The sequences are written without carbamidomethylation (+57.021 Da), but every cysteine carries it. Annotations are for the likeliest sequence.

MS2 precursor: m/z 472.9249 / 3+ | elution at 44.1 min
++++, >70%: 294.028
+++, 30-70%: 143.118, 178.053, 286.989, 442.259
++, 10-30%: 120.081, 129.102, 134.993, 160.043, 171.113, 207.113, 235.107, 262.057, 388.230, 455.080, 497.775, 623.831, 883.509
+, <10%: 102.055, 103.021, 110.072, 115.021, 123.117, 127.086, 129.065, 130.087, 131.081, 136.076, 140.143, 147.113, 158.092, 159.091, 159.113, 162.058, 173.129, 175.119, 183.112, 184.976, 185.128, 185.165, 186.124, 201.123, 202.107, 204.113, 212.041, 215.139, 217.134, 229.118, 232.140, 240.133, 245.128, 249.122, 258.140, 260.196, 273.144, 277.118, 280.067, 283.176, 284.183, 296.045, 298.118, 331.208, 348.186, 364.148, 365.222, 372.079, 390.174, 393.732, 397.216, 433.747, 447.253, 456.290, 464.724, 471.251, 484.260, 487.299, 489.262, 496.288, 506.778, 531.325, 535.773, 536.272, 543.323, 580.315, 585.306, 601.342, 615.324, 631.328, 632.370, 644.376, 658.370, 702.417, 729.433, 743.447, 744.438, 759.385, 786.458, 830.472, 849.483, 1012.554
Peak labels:
102.055,immonium E
120.081,immonium F
143.118,a2+
158.092,y1-NH3+
171.113,b2+
175.119,y1+
232.140,y2+
240.133,b3-H2O+
283.176,PGK internal
331.208,y3+
364.148,SFE internal
365.222,y7++
388.230,y4+
393.732,y8++
433.747,y9-NH3++
442.259,y9++
487.299,y5+
496.288,PGKNV internal
497.775,y10-H2O++
506.778,y10++
580.315,y11++
601.342,y6+
615.324,y12-NH3++
623.831,y12++
729.433,y7+
786.458,y8+
883.509,y9+
1012.554,y10+
Matches:
#1 GISFEPGKNVGVGR 99%
Modifications: none
Molecular formula: C62H101N19O19
Theoretical neutral mass: 1415.7521 Da
Precursor mass error: +0.5 ppm
Matched intensity: 34%
Species: Ectocarpus siliculosus
Order not fixed by the main ion series: G1-I2

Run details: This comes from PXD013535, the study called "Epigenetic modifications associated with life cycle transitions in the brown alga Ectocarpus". Source species: Ectocarpus siliculosus. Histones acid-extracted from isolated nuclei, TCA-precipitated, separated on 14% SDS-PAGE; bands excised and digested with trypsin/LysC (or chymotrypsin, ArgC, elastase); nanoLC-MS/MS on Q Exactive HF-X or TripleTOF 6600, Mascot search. Sample conditions: strain: Ec32; material: histones from isolated nuclei; extract: acid-extracted histones, SDS-PAGE gel band, protease digest. Proteins were cut into peptides with trypsin. The instrument in this experiment was Q Exactive HF-X; ions were fragmented by HCD.